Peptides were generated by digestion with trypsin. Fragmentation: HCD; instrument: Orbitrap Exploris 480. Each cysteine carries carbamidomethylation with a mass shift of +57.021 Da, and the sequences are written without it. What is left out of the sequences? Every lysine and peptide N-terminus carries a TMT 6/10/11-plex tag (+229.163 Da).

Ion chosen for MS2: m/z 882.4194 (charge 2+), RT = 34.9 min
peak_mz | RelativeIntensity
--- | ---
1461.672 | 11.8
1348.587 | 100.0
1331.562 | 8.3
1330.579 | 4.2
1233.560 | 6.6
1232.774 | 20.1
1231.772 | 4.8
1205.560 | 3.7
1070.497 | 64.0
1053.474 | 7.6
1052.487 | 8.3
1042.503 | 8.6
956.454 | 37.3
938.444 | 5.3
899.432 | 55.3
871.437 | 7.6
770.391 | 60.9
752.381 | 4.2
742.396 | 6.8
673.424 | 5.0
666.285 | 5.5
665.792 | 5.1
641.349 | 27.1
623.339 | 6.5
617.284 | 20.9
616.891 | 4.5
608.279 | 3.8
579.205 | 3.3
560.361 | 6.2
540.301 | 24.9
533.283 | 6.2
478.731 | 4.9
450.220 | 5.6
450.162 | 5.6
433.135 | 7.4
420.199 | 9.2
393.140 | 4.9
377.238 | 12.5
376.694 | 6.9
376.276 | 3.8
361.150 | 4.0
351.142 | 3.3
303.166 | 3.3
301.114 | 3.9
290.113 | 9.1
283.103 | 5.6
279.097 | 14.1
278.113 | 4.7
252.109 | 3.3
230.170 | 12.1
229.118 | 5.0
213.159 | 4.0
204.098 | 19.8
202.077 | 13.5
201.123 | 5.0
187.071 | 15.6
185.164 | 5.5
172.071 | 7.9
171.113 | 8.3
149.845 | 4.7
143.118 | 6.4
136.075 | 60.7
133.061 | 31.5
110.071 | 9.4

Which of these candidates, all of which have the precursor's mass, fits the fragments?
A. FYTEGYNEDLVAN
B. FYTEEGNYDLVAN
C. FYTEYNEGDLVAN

Answer: B
How many b and y ions does each candidate match? 10 for A, 13 for B and 10 for C.

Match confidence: 99%
Ion assignments: 133.06: y1, 136.08: Imm-Y, 143.12: int VA-CO, 171.11: int VA, 172.07: int GN, 185.16: int LV-CO, 187.07: y2-NH3, 201.12: int DL-CO, 204.10: y2, 213.16: int LV, 229.12: int DL, 230.17: cleaved tag, 278.11: int NY, 279.10: int YD, 283.10: int EGN-H2O, 301.11: int EGN, 303.17: y3, 377.24: b1, 393.14: int NYD, 450.16: int GNYD, 540.30: b2, 623.34: b3-H2O, 641.35: b3, 742.40: a4, 752.38: b4-H2O, 770.39: b4, 871.44: a5, 899.43: b5, 938.44: b6-H2O, 956.45: b6, 1042.50: a7, 1052.49: b7-H2O, 1053.47: b7-NH3, 1070.50: b7, 1205.56: a8, 1233.56: b8, 1330.58: b9-H2O, 1331.56: b9-NH3, 1348.59: b9, 1461.67: b10